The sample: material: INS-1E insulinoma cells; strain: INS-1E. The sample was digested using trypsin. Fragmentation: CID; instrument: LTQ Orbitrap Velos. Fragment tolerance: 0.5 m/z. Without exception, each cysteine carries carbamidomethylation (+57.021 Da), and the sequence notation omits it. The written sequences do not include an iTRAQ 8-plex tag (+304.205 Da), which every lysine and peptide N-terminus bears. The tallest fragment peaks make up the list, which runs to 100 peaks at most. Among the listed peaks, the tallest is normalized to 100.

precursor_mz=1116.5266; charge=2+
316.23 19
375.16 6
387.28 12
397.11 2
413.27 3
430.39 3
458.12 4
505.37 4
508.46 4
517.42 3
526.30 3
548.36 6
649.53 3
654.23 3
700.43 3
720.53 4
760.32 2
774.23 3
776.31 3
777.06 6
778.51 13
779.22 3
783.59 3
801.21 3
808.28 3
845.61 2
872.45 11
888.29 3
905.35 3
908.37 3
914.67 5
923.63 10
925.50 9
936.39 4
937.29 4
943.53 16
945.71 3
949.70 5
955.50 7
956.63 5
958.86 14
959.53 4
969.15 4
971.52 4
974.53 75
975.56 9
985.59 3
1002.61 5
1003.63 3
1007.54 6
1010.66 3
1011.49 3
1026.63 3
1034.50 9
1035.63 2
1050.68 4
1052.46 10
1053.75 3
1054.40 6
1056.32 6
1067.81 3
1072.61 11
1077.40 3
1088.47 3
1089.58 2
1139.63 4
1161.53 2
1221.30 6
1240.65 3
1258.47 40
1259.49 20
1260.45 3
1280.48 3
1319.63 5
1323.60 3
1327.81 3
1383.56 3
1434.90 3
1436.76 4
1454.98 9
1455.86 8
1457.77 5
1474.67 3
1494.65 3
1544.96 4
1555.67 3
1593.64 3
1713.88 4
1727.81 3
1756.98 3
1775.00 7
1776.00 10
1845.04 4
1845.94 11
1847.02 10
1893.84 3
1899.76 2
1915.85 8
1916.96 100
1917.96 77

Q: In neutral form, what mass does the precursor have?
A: 2231.039 Da, found by subtracting 1.00728 from the m/z and multiplying the difference by 2.

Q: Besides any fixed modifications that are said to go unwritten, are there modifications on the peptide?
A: No, none.

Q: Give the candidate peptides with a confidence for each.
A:
#1 EAGSEPVPEQESTEAAPAE (0.99)

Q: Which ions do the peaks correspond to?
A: y3 (316.23), y4 (387.28), b2 (505.37), b4 (649.53), b5 (778.51), b7 (974.53), b7+i (975.56), b8-H2O (1053.75), y11 (1161.53), y12-H2O (1240.65), y12 (1258.47), y12+i (1259.49), y14-H2O (1436.76), b11 (1457.77), y17 (1727.81), b14-H2O (1756.98), b14 (1775.00), b14+i (1776.00), b15 (1845.94), b15+i (1847.02), b16 (1916.96), b16+i (1917.96)

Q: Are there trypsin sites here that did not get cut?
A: No missed cleavages.

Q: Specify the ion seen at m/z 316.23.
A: It is y3 at m/z 316.23: the last 3 residues (PAE), charge 1+.

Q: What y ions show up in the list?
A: y3, y4, y11, y12 and y17.

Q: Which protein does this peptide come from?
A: Pre-mRNA 3'-end-processing factor FIP1 (Fip1l1, Q5U317, Rattus norvegicus), residues 518 to 536.